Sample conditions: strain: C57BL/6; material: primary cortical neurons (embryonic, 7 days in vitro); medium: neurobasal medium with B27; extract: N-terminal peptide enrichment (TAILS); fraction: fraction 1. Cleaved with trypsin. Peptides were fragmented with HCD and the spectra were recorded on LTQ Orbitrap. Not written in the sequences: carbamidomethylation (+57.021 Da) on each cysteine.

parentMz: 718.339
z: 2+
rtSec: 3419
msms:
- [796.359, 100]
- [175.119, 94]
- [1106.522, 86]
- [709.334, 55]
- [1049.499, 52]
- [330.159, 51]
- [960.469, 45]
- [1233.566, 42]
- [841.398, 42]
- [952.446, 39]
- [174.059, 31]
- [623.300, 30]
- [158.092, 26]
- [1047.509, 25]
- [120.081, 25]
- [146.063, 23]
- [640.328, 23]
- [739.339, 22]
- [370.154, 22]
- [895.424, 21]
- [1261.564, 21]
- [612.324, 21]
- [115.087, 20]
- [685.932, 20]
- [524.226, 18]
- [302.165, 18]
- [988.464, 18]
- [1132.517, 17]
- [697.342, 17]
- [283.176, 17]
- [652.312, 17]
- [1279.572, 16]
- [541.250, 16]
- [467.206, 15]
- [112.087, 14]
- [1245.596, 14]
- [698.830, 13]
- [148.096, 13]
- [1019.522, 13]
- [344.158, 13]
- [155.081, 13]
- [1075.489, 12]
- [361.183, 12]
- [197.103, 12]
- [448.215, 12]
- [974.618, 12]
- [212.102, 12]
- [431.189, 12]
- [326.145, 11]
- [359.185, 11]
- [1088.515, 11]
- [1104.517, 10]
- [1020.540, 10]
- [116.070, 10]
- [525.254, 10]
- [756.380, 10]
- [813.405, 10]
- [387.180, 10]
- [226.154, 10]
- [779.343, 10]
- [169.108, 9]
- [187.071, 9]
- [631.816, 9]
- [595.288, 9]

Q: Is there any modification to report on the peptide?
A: Yes, this peptide has acetylation on the N-terminus.

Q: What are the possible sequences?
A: {"[+42.0106]-MRGPGVGSGFSGER": "99%"}

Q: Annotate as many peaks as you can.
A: {"y8": 796.359, "y1": 175.119, "y12": 1106.522, "prec-H2O++": 709.334, "y11": 1049.499, "b2": 330.159, "a10": 960.469, "a13": 1233.566, "b9": 841.398, "y10": 952.446, "b1": 174.059, "b6-NH3": 623.300, "y1-NH3": 158.092, "a11": 1047.509, "immonium F": 120.081, "a1": 146.063, "b6": 640.328, "y7": 739.339, "b3-NH3": 370.154, "y9": 895.424, "b13": 1261.564, "a6": 612.324, "b5-NH3": 524.226, "a2": 302.165, "b10": 988.464, "b12": 1132.517, "b7": 697.342, "y6": 652.312, "b5": 541.250, "b4-NH3": 467.206, "immonium R-NH3": 112.087, "y13-NH3": 1245.596, "y3-NH3": 344.158, "int. GP": 155.081, "b11": 1075.489, "y3": 361.183, "y4": 448.215, "int. GPG": 212.102, "y4-NH3": 431.189, "a3": 359.185, "y12-H2O": 1088.515, "a12": 1104.517, "y11++": 525.254, "a9": 813.405, "b3": 387.180, "int. GE": 187.071, "y13++": 631.816, "y5": 595.288}

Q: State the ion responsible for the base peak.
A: The peak at m/z 796.359 is y8: the last 8 residues (GSGFSGER), charge 1+.